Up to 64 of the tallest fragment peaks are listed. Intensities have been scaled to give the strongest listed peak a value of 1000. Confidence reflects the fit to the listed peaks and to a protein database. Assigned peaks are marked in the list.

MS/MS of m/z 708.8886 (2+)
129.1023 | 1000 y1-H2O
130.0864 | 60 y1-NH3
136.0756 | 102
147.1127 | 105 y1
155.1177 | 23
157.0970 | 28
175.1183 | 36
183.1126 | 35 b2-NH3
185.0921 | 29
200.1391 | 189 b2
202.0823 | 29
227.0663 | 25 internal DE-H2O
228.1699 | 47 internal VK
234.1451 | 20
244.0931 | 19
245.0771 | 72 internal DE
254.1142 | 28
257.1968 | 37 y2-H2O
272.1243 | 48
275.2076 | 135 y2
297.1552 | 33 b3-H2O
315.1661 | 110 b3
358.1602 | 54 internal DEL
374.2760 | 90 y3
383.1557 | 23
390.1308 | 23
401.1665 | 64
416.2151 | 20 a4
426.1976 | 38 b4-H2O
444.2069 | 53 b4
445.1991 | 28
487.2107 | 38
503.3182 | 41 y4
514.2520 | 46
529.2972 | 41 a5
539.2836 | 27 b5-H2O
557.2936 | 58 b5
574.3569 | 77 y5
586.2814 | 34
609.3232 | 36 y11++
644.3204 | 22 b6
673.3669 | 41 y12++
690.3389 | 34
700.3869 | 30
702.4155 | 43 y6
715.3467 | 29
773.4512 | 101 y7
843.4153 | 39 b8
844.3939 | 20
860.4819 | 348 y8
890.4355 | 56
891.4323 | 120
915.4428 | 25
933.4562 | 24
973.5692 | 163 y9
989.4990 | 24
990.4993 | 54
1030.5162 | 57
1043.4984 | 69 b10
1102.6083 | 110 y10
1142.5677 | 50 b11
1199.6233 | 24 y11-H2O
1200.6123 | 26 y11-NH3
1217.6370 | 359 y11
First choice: AKDELSAQAEVKK (very high, 99%)
Formula: C60H105N17O22 | Precursor mass error: +0.5 ppm | Source protein: Spectrin beta chain (Sptbn2, Q68FG2) | Location: 1617-1629 | Species: Mus musculus | Residues whose order the peaks leave open: none

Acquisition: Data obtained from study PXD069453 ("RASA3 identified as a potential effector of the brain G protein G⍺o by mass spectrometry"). Organism(s): Mus musculus. Digestion protease: trypsin. The instrument used was Q Exactive Plus.